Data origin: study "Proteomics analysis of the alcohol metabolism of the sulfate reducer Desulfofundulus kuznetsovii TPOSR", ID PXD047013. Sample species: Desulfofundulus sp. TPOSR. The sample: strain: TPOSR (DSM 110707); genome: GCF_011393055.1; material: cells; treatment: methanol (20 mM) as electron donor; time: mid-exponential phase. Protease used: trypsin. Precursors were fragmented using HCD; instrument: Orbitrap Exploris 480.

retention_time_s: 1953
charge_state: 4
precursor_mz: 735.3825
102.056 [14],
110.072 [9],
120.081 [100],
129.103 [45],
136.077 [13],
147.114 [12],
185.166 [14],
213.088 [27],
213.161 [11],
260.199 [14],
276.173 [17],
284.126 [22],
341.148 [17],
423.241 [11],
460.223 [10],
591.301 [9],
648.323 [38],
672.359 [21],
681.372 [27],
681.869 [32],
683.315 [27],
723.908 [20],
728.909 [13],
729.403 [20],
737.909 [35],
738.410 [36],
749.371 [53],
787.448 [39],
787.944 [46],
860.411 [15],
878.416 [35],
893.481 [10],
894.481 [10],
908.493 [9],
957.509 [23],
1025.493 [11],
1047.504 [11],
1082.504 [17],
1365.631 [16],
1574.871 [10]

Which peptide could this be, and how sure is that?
{"FKFPIRTTPEGSIVPDAGFETGTDDLK": "99%"}

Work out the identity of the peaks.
[(147.114, "y1"), (260.199, "y2"), (591.301, "y5"), (648.323, "y6"), (749.371, "y7"), (878.416, "y8"), (1025.493, "y9"), (1082.504, "y10"), (1365.631, "y13"), (683.315, "y13^2"), (276.173, "b2"), (423.241, "b3"), (681.372, "b12^2"), (737.909, "b13^2"), (787.448, "b14^2"), (893.481, "b16^2"), (957.509, "b18^2"), (129.103, "y1-H2O"), (860.411, "y8-H2O"), (672.359, "b12-H2O^2"), (728.909, "b13-H2O^2"), (729.403, "b13-NH3^2"), (185.166, "internal IV-CO"), (213.088, "internal PD"), (213.161, "internal IV"), (284.126, "internal PEG"), (341.148, "internal PDAG"), (102.056, "immonium E"), (120.081, "immonium F"), (681.869, "b12^2+i"), (738.410, "b13^2+i"), (787.944, "b14^2+i")]

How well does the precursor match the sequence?
We calculate m/z 735.3763, so the error is +8.5 ppm.

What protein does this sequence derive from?
Dissimilatory adenylylsulfate reductase beta subunit (SAMN02745219_03057, A0A1M6L4Y0, Desulfofundulus thermosubterraneus), residues 100 to 126.

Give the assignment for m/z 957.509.
That peak, m/z 957.509, is b18^2: the first 18 residues (FKFPIRTTPEGSIVPDAG), charge 2+.